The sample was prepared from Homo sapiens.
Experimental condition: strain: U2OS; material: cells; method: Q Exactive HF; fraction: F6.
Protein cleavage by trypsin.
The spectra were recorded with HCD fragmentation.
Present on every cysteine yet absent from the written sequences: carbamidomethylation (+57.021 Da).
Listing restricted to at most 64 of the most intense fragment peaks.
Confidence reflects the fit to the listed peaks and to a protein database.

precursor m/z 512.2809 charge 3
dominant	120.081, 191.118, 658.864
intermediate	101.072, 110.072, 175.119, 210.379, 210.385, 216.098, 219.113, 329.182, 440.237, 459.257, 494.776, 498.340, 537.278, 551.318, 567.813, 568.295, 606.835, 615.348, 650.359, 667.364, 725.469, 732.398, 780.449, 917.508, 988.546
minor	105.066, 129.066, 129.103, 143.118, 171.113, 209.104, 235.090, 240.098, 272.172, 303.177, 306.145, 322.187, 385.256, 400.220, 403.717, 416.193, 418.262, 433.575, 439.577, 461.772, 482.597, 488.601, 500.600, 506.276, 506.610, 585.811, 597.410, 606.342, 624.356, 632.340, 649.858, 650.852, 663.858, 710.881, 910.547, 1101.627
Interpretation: AFSQIAHLVQHQR (confident, 99%)
Modified residues: none | Molecular formula: C68H107N23O18 | Calculated monoisotopic mass: 1533.8164 Da | Precursor mass error: +2.9 ppm | Bonds covered: 12 of 12 | Source protein: Zinc finger protein 470 (ZNF470, Q6ECI4) | Residues: 545-557 | Precursor neutral mass: 1533.821 Da
What each peak is: imm. Q at 101.072, imm. H at 110.072, imm. F at 120.081, y1 at 175.119, a2 at 191.118, AH internal at 209.104, SQ internal at 216.098, b2 at 219.113, y2 at 303.177, b3 at 306.145, IAH internal at 322.187, SQI internal at 329.182, SQIA internal at 400.220, b4-H2O at 416.193, y11+++ at 439.577, y3 at 440.237, y7++ at 459.257, y12+++ at 488.601, y8++ at 494.776, precursor-H2O+++ at 506.276, precursor-H2O+++ isotope at 506.610, y9++ at 551.318, y4 at 568.295, y10-NH3++ at 606.835, y10++ at 615.348, y11-H2O++ at 649.858, y11++ at 658.864, y5 at 667.364, y12++ at 732.398, y6 at 780.449, y7 at 917.508, y8 at 988.546, y9 at 1101.627